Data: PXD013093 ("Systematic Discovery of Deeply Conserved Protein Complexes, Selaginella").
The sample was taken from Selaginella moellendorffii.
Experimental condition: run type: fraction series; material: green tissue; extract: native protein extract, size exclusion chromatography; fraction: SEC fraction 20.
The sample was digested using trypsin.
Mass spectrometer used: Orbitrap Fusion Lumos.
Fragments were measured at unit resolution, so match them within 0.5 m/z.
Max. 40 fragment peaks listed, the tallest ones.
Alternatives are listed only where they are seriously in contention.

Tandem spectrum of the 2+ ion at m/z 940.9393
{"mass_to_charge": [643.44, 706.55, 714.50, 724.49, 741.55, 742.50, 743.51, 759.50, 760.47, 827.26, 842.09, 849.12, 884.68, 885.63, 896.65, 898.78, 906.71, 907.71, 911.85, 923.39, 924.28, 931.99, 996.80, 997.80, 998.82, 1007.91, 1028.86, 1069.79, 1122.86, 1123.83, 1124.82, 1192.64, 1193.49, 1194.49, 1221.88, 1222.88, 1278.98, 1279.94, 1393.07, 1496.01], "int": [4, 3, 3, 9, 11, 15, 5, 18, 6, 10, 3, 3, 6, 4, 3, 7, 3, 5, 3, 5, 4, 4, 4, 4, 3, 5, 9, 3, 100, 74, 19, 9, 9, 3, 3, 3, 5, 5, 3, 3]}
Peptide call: TEEENGVPEFWLTAMK
Confidence: high, 90%
Mods: none | Formula: C84H125N19O28S | Calculated mass: 1879.8662 Da | Precursor error: -1.2 ppm | Matched intensity: 63% | Bonds covered: 5 of 15 | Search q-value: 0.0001 | Precursor neutral mass: 1879.864 Da
Annotation:
643.44  b6-NH3
741.55  b7-H2O
742.50  b7-NH3
743.51  b7-NH3 M+1
759.50  b7
760.47  b7 M+1
896.65  y7
1122.86  y9
1123.83  y9 M+1
1221.88  y10
1278.98  y11
1279.94  y11 M+1
1393.07  y12